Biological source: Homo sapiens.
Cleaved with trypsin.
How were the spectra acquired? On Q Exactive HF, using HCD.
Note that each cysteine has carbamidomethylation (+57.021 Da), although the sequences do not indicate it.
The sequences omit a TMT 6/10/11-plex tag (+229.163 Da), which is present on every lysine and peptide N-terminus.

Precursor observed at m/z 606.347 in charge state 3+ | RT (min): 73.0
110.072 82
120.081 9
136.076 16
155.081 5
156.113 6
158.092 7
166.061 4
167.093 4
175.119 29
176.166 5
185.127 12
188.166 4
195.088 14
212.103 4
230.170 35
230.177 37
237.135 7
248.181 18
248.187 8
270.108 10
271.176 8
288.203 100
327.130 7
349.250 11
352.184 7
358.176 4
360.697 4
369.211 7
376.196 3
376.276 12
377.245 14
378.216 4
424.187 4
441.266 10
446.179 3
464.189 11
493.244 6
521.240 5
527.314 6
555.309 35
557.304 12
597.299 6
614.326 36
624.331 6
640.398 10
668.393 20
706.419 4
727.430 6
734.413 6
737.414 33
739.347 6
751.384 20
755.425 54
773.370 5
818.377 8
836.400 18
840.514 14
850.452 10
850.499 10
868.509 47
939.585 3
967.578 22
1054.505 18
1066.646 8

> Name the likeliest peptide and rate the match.
PNNLSLVVHGPGDLR (prob. 99%)

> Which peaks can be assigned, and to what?
y1 175.119
y2 288.203
y5 557.304
y6 614.326
y7 751.384
y7++ 376.196
y8 850.452
b2 441.266
b3 555.309
b4 668.393
b5 755.425
b6 868.509
b7 967.578
b8 1066.646
y1-NH3 158.092
y2-NH3 271.176
y6-NH3 597.299
b5-H2O 737.414
b6-H2O 850.499
a3 527.314
a4 640.398
a5 727.430
a6 840.514
a7 939.585
int GP 155.081
int HG-CO 167.093
int HG 195.088
int GPG 212.103
int VH 237.135
int PGD 270.108
int GPGD 327.130
H immonium 110.072
tag ion 230.170